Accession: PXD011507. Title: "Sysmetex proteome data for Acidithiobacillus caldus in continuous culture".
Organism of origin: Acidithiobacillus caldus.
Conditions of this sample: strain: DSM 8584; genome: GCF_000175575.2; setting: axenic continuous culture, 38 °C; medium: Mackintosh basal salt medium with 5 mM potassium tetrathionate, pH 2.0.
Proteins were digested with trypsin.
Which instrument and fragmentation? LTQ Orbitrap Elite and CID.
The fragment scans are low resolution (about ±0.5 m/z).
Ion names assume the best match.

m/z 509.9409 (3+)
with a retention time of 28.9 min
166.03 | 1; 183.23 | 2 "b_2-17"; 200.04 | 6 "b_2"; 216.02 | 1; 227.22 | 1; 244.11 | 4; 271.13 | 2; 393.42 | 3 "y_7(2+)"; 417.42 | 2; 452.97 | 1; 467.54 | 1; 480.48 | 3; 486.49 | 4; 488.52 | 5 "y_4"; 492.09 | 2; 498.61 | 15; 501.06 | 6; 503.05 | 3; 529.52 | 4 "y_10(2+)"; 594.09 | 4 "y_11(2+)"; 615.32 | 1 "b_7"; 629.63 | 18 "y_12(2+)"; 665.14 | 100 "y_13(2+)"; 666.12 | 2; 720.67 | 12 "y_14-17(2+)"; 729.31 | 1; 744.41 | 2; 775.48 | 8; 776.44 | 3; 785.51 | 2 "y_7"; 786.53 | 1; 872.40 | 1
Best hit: AQAAESGKPAEIVEK (99%)
PTMs: none | Formula: C65H110N18O24 | Theoretical neutral mass: 1526.7940 Da | Error: +4.5 ppm | Share of listed intensity explained: 71% | Cleavages seen: 7 of 14 | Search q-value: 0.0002 | Species: Acidithiobacillus caldus | Observed mass: 1526.801 Da | Order not shown by the fragments: A1-Q2, S6-G7, P9-E11, I12-K15